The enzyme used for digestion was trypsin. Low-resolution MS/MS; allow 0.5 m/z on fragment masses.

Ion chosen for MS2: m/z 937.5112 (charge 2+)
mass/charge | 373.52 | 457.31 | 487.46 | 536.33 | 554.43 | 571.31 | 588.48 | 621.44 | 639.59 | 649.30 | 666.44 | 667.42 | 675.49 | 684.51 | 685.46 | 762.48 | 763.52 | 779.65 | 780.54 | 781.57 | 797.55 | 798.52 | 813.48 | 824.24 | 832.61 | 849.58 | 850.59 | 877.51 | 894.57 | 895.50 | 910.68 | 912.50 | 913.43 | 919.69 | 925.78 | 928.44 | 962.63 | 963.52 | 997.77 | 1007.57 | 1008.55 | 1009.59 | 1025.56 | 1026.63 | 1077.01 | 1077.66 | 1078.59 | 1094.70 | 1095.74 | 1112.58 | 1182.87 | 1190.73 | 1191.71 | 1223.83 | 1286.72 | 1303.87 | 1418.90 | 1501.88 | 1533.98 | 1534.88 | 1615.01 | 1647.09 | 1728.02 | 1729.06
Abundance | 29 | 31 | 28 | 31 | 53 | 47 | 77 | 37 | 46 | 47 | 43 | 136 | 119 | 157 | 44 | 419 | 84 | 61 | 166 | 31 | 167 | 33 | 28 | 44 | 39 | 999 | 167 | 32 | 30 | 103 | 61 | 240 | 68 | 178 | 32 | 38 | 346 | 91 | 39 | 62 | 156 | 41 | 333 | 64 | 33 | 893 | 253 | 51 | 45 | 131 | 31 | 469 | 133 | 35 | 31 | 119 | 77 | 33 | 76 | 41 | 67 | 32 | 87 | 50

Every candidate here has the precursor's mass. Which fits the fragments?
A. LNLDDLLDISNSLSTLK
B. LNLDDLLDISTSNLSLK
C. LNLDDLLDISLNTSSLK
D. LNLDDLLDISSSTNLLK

Answer: D

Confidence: 99%
Marked peaks: y8 849.58 | y10 1077.66 | y11 1190.73 | y7 762.48 | y9 962.63 | b9 1025.56 | y10 isotope 1078.59 | b8 912.50 | y8 isotope 850.59 | b7 797.55 | b7-NH3 780.54 | b6 684.51 | b9-NH3 1008.55 | b6-NH3 667.42 | y11 isotope 1191.71 | b10 1112.58 | y6 675.49 | y12 1303.87 | b8-NH3 895.50 | y9 isotope 963.52 | b16 1728.02 | y7 isotope 763.52 | y13 1418.90 | y5 588.48 | y14 1533.98 | b8 isotope 913.43 | b15 1615.01 | b9 isotope 1026.63 | b9-H2O 1007.57 | b7-H2O 779.65 | b5-NH3 554.43 | b10-H2O 1094.70 | b16 isotope 1729.06 | b5 571.31 | y15^2 824.24 | b6 isotope 685.46 | b6-H2O 666.44 | b9-NH3 isotope 1009.59 | y14 isotope 1534.88 | y8-NH3 832.61 | b14 1501.88 | b7 isotope 798.52 | y15 1647.09 | b7-NH3 isotope 781.57 | b12 1286.72 | b8-H2O 894.57 | y4 487.46